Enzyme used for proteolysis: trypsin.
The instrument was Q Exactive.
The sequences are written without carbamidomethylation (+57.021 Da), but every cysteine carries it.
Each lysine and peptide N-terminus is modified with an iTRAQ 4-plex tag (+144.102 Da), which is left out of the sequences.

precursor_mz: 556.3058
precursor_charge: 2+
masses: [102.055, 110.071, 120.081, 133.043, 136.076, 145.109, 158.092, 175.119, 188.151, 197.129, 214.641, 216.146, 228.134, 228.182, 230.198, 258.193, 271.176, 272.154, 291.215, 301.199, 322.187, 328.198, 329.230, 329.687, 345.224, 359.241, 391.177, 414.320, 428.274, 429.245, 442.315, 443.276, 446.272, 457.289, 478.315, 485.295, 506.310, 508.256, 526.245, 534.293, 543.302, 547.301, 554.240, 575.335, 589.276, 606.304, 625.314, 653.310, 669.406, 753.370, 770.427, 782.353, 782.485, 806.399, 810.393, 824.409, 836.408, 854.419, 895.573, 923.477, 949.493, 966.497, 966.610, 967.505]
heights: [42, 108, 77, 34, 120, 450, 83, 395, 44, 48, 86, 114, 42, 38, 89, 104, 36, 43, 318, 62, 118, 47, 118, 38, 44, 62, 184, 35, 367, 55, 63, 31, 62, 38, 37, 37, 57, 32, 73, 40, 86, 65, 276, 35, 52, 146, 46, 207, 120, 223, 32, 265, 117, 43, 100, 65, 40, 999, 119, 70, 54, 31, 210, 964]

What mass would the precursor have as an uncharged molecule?
Applying (m/z − 1.00728) × 2 yields 1110.597 Da.

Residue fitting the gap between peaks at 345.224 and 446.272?
Spacing 101.048 -> threonine (T), residue mass 101.048.

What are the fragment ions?
120.081 Imm-F | 133.043 Imm-C(cam) | 145.109 whole tag | 158.092 y1-NH3 | 175.119 y1 | 230.198 a1 | 258.193 b1 | 271.176 y2-NH3 | 328.198 y3-NH3 | 345.224 y3 | 359.241 b2 | 429.245 y4-NH3 | 446.272 y4 | 478.315 a3 | 506.310 b3 | 547.301 parent-H2O^2 | 589.276 y5-NH3 | 606.304 y5 | 753.370 y6 | 806.399 b6-H2O | 824.409 b6 | 836.408 y7-H2O | 854.419 y7

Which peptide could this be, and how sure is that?
ITFCTGIR
Conf.: 0.99

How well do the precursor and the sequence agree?
m/z (calc) = 556.3062; error = -0.6 ppm.

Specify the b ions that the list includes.
b1, b2, b3 and b6.

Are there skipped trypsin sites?
None were missed.

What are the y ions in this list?
y1, y3, y4, y5, y6 and y7.